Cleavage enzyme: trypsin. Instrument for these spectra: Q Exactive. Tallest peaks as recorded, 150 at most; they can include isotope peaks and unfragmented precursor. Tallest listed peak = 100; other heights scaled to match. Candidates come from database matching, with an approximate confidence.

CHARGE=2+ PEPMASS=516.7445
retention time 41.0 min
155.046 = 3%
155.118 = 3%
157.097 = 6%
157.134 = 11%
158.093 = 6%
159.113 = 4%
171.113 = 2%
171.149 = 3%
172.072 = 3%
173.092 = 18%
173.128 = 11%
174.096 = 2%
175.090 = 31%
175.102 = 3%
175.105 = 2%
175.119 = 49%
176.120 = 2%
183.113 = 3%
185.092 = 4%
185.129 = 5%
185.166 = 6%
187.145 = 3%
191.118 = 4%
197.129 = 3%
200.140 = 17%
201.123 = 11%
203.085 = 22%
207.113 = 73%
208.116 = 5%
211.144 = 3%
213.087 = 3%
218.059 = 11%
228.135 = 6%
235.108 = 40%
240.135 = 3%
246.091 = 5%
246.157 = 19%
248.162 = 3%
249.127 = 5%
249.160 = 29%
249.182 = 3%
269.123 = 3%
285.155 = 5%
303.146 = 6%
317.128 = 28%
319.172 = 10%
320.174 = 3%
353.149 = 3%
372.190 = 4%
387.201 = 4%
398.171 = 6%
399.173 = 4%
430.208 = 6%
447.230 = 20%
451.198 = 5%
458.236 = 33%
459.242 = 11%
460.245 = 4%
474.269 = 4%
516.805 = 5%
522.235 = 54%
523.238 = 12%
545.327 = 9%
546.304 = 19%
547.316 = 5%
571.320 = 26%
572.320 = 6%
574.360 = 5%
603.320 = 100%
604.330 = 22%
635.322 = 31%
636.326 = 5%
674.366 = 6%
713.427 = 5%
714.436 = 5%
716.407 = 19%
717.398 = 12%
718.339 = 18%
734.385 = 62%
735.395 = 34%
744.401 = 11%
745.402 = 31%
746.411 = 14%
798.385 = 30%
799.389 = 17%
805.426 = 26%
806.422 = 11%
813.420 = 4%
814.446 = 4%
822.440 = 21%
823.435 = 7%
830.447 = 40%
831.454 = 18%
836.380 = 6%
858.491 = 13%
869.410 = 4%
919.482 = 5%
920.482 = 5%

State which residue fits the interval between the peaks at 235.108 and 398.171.
Gap: 163.063 | Match: tyrosine (Y) | Residue mass: 163.063

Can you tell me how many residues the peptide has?
8 residues.

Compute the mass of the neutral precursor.
1031.474 Da, where the mass equals 2 times (m/z − 1.00728).

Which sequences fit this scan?
YAYIAM(+15.99)ER 99%

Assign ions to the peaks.
175.119 (y1+) | 451.198 (y3+) | 522.235 (y4+) | 635.322 (y5+) | 798.385 (y6+) | 235.108 (b2+) | 398.171 (b3+) | 158.093 (y1-NH3+) | 387.201 (y3-CH4SO+) | 458.236 (y4-CH4SO+) | 571.320 (y5-CH4SO+) | 734.385 (y6-CH4SO+) | 805.426 (y7-CH4SO+) | 207.113 (a2+) | 208.116 (a2+ iso1) | 459.242 (y4-CH4SO+ iso1) | 460.245 (y4-CH4SO+ iso2) | 523.238 (y4+ iso1) | 572.320 (y5-CH4SO+ iso1) | 636.326 (y5+ iso1) | 735.395 (y6-CH4SO+ iso1) | 799.389 (y6+ iso1)

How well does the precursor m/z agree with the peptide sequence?
The calculated m/z is 516.7446, so the error is -0.2 ppm.